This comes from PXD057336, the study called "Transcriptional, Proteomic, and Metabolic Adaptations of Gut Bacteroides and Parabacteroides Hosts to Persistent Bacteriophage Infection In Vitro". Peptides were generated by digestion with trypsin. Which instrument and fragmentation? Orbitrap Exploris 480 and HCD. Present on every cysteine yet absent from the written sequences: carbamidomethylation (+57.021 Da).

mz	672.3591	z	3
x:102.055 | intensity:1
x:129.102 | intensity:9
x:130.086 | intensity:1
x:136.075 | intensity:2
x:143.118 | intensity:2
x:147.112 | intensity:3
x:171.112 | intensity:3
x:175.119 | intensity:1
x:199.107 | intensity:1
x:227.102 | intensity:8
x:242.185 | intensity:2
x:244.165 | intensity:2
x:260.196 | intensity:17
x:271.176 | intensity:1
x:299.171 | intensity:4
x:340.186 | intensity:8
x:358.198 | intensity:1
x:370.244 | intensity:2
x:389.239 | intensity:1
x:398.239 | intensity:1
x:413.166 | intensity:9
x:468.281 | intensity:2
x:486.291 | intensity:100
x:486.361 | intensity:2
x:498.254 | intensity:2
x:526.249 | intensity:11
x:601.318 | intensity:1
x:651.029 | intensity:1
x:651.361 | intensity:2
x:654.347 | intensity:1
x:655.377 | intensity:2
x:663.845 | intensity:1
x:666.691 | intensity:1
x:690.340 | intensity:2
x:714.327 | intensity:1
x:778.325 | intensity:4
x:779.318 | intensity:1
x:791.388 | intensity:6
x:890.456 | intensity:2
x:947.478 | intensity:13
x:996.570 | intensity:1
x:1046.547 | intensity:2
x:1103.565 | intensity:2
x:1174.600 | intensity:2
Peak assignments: 147.11 y1; 778.33 y6; 996.57 b9; 129.10 y1-H2O; 130.09 y1-NH3; 714.33 y6-CH4SO; 651.03 precursor-CH4SO^3; 666.69 precursor-NH3^3; 102.06 imm. E; 651.36 precursor-CH4SO^3+i
Putative peptide: KPNIITSLELKPEEM(+15.99)EK (about even, 60%)
Measured neutral mass: 2014.055 Da
Probable second peptide in the scan: VAAGVGVTADTLDR [z=2] - 171.11 b2; 175.12 y1; 299.17 b4; 398.24 b5; 655.38 b8; 690.34 y6; 791.39 y7; 890.46 y8; 947.48 y9; 1046.55 y10; 1103.57 y11; 1174.60 y12